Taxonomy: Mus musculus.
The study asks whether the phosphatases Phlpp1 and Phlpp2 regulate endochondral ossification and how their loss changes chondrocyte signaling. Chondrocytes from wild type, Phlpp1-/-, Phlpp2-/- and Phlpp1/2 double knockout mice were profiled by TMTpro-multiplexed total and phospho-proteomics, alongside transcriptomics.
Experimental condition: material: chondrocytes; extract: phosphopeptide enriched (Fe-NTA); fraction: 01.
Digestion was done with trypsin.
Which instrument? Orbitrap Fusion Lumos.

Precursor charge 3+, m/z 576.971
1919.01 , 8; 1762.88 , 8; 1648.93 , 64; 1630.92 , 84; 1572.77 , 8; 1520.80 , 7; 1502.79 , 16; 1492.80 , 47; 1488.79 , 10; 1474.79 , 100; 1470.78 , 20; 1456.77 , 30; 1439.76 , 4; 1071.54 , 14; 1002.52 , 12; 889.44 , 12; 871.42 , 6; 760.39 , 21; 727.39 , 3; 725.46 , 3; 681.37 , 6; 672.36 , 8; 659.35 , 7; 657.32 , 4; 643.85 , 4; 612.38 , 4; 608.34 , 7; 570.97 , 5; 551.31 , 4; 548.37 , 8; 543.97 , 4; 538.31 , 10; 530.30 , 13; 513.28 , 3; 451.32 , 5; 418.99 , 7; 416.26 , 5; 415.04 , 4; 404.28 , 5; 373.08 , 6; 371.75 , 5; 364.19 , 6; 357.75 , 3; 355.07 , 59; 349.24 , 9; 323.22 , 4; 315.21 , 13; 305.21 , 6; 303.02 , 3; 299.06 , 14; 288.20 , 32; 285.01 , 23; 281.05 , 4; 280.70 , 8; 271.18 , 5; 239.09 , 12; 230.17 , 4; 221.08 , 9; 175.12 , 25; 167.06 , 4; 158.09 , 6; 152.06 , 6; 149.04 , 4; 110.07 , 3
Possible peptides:
* [+304.2071]-VRS[+79.9663]LETENAGLR (near certain, 99%)
Mods: a TMTpro tag on the N-terminus and phosphorylation on S3
Calculated mass: 1727.8892 Da
Intensity explained: 28%
Bond coverage: 10 of 11
Protein match: Prelamin-A/C (Lmna, P48678)
Observed mass: 1727.891 Da
Order not fixed by the main ion series: A9-G10
Annotation: 288.20 -> y2; 175.12 -> y1; 760.39 -> y7; 1071.54 -> y10-98; 530.30 -> y5; 315.21 -> b3-98^2; 889.44 -> y8; 1002.52 -> y9; 280.70 -> b2^2; 672.36 -> b10-98^2; 608.34 -> b8-98^2; 659.35 -> y6; 364.19 -> b3^2; 871.42 -> y8-18; 305.21 -> cleaved tag; 158.09 -> y1-17; 404.28 -> b1; 570.97 -> precursor-18^3; 271.18 -> y2-17; 416.26 -> y4; 371.75 -> b4-98^2; 657.32 -> b8^2; 643.85 -> b9-98^2; 551.31 -> b7-98^2; 727.39 -> b3; 513.28 -> y5-17